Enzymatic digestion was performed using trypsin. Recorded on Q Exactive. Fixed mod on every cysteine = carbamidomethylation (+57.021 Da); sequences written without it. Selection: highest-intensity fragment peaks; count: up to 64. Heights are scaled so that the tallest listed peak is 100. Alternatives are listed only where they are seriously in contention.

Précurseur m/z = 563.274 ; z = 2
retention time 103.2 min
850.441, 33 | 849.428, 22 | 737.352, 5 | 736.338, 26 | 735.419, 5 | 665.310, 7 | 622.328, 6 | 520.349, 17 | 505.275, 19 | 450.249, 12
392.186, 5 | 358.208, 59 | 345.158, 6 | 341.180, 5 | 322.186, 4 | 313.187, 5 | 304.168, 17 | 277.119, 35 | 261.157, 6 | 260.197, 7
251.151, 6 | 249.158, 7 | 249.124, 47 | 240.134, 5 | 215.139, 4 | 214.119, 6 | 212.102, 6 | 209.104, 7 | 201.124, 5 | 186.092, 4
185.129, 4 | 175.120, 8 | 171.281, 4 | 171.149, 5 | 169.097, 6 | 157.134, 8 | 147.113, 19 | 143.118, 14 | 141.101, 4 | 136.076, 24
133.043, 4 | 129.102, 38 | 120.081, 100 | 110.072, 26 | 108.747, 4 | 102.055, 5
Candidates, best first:
1. FEIACFPNK [near certain]
Theoretical neutral mass: 1124.5325 Da | Intensity explained: 62% | Backbone bonds with an ion: 7 of 8 | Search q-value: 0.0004 | Measured neutral mass: 1124.533 Da
Peak annotations:
850.441, 33 "n/a" | 849.428, 22 "y7" | 737.352, 5 "n/a" | 736.338, 26 "y6" | 735.419, 5 "n/a" | 665.310, 7 "y5" | 622.328, 6 "n/a" | 520.349, 17 "n/a" | 505.275, 19 "y4" | 450.249, 12 "n/a"
392.186, 5 "n/a" | 358.208, 59 "y3" | 345.158, 6 "IAC internal" | 341.180, 5 "y3-NH3" | 322.186, 4 "n/a" | 313.187, 5 "n/a" | 304.168, 17 "n/a" | 277.119, 35 "b2" | 261.157, 6 "y2" | 260.197, 7 "n/a"
251.151, 6 "n/a" | 249.158, 7 "n/a" | 249.124, 47 "a2" | 240.134, 5 "n/a" | 215.139, 4 "n/a" | 214.119, 6 "n/a" | 212.102, 6 "PN internal" | 209.104, 7 "n/a" | 201.124, 5 "n/a" | 186.092, 4 "n/a"
185.129, 4 "IA internal" | 175.120, 8 "n/a" | 171.281, 4 "n/a" | 171.149, 5 "n/a" | 169.097, 6 "n/a" | 157.134, 8 "IA-CO internal" | 147.113, 19 "y1" | 143.118, 14 "n/a" | 141.101, 4 "n/a" | 136.076, 24 "n/a"
133.043, 4 "immonium C(cam)" | 129.102, 38 "y1-H2O" | 120.081, 100 "immonium F" | 110.072, 26 "n/a" | 108.747, 4 "n/a" | 102.055, 5 "immonium E"